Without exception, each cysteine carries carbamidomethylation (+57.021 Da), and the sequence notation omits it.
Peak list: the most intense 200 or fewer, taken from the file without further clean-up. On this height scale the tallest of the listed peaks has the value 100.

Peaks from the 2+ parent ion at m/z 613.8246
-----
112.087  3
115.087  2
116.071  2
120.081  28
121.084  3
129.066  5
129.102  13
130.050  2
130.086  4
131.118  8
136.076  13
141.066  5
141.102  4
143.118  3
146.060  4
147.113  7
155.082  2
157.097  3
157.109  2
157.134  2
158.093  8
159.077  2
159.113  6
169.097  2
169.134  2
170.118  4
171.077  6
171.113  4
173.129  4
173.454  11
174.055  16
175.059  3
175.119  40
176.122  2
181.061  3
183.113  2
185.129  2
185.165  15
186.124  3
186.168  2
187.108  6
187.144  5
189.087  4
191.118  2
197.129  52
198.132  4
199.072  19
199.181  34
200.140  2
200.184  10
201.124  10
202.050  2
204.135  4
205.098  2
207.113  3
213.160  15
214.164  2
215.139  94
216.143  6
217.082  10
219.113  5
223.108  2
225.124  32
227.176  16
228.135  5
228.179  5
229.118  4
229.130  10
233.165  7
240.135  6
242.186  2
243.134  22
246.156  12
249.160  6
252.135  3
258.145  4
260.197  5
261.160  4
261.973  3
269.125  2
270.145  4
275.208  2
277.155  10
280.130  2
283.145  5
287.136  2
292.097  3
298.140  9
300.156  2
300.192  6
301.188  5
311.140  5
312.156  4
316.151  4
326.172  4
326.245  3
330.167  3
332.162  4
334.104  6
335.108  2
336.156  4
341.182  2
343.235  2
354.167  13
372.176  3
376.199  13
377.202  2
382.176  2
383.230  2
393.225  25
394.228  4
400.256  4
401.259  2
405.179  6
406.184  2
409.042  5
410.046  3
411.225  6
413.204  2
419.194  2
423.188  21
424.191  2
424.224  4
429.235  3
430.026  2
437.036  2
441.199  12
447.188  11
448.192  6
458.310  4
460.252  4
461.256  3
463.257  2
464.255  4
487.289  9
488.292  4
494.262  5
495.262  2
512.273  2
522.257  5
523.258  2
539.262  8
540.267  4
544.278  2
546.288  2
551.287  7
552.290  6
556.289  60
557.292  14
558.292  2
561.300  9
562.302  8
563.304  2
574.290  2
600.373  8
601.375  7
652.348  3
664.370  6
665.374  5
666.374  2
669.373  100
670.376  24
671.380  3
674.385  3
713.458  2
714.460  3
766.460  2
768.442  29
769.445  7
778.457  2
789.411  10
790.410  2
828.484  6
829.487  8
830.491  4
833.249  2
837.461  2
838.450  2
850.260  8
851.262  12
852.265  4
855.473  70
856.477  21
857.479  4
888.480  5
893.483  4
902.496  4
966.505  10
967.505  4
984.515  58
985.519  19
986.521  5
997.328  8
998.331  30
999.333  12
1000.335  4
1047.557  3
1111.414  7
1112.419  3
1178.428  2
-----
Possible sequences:
#1 ELESVLYFAR (99%)
Mods: none | Formula: C57H87N13O17 | Calculated mass: 1225.6343 Da | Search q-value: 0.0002 | Observed mass: 1225.635 Da | Residues whose order the peaks leave open: E1-L2
Fragment assignments: imm. R-NH3 (112.087), imm. F (120.081), imm. F+i (121.084), imm. Y (136.076), y1-H2O (157.109), y1-NH3 (158.093), int. SV-CO (159.113), int. SV-H2O (169.097), y1 (175.119), y1+i (176.122), int. VL-CO (185.165), int. VL-CO+i (186.168), int. SV (187.108), int. ES-CO (189.087), int. FA-CO (191.118), int. ES-H2O (199.072), int. VL (213.160), int. VL+i (214.164), a2 (215.139), a2+i (216.143), int. ES (217.082), int. FA (219.113), b2-H2O (225.124), y2-NH3 (229.130), b2 (243.134), y2 (246.156), int. LY-CO (249.160), int. LY (277.155), int. YF-CO (283.145), int. ESV-H2O (298.140), int. SVL (300.192), int. YF (311.140), int. LES-H2O (312.156), int. ESV (316.151), int. LES (330.167), b3-H2O (354.167), b3 (372.176), y3-NH3 (376.199), y3-NH3+i (377.202), int. YFA (382.176), y3 (393.225), y3+i (394.228), int. LYF (424.224), int. LESV (429.235), b4-H2O (441.199), int. SVLY (463.257), int. LYFA (495.262), y4-NH3 (539.262), y4-NH3+i (540.267), y4 (556.289), y4+i (557.292), y4+2i (558.292), y5-NH3 (652.348), y5 (669.373), y5+i (670.376), y5+2i (671.380), y6 (768.442), y6+i (769.445), y7-H2O (837.461), y7-NH3 (838.450), y7 (855.473), y7+i (856.477), y7+2i (857.479), y8-H2O (966.505), y8-H2O+i (967.505), y8 (984.515), y8+i (985.519), y8+2i (986.521)

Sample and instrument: The analysed material came from Fusobacterium nucleatum subsp. nucleatum ATCC 23726. Sample details: strain: ATCC 23726; material: cells; genome: NZ_CP028109.1. Protease used: trypsin. Setup: Orbitrap Fusion, HCD.